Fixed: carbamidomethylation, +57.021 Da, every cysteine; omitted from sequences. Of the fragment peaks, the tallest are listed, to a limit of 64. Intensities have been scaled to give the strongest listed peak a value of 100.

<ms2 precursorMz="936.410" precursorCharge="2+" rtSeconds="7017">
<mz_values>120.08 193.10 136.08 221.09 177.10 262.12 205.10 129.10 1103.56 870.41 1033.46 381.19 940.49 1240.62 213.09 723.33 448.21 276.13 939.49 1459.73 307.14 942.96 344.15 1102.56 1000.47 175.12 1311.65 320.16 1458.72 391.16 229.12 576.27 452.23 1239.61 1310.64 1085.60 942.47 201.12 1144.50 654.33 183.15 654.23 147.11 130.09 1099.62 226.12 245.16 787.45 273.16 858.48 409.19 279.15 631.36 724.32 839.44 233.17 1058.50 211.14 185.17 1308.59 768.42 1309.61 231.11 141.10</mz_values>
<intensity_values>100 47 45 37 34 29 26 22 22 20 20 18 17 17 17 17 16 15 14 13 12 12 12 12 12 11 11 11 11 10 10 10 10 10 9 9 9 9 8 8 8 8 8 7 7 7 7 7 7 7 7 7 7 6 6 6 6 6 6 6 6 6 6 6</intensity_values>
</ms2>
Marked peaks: 147.11 y1; 448.21 y4; 576.27 y5; 723.33 y6; 870.41 y7; 1033.46 y8; 1308.59 y10; 221.09 b2; 320.16 b3; 129.10 y1-18; 130.09 y1-17; 1144.50 y9-17; 193.10 a2; 344.15 int(VED); 391.16 int(DFQ); 120.08 F immonium; 136.08 Y immonium
Suggested sequence: GYVEDFQYFFQDADK
Chance of being right: 0.99
Modifications: none; Formula: C88H114N18O28; Calculated monoisotopic mass: 1870.8050 Da; Bond coverage: 9 of 14; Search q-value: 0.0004

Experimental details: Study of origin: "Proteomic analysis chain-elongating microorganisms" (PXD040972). Sample conditions: organism: Clostridium kluyveri-dominated enrichment culture; material: cell pellet; medium: mineral medium. Digestion enzyme: trypsin. The fragmentation method was HCD, and the measurements were made on Q Exactive.